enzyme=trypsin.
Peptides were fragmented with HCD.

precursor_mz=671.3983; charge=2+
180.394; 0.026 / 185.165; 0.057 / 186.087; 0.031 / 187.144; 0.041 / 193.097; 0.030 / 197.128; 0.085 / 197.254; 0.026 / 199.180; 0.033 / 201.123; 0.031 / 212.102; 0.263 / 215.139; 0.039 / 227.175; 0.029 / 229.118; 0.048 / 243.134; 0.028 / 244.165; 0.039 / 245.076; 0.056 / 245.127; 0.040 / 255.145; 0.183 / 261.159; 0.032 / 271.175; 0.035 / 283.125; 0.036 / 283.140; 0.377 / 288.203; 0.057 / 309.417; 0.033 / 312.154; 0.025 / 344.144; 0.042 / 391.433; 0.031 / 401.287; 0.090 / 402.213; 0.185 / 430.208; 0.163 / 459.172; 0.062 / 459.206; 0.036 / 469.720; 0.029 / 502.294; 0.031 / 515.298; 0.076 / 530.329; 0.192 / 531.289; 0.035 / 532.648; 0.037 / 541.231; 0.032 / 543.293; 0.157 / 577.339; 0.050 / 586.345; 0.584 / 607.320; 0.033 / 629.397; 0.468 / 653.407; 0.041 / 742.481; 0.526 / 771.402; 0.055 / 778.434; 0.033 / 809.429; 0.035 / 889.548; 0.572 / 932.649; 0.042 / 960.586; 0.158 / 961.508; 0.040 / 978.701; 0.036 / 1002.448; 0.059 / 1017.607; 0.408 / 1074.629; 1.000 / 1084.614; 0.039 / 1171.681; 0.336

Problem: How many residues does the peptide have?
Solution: A total of 13 residues.

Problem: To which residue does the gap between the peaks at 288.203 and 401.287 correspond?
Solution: Peak-to-peak difference 113.084; matches leucine or isoleucine (L/I), residue mass 113.084.

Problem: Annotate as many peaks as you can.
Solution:
y2	288.20
y3	401.29
y4	530.33
y5	629.40
y6	742.48
y7	889.55
y8	960.59
y9	1017.61
y10	1074.63
y11	1171.68
y11++	586.35
y2-NH3	271.18
y11-H2O++	577.34
internal GGA	186.09
internal IL-CO	199.18
internal VE-CO	201.12
internal PGG	212.10
internal EI-CO	215.14
internal IL	227.18
internal VE	229.12
internal EI	243.13
internal FL	261.16
internal APGG	283.14
internal PGGAF	430.21
internal PGGAFL	543.29

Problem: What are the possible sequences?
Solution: VAPGGAFLVEILR
Conf.: very strong

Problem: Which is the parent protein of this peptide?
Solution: Cytochrome bc complex cytochrome b subunit (petB, Q9F721), residues 230 to 242.

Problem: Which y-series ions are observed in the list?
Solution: y2, y3, y4, y5, y6, y7, y8, y9, y10 and y11.

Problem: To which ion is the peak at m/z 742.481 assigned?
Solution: Peak at m/z 742.481, assigned y6: the last 6 residues (LVEILR), charge 1+.

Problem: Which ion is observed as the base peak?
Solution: The m/z 1074.629 peak is y10, meaning the last 10 residues (GGAFLVEILR), charge 1+.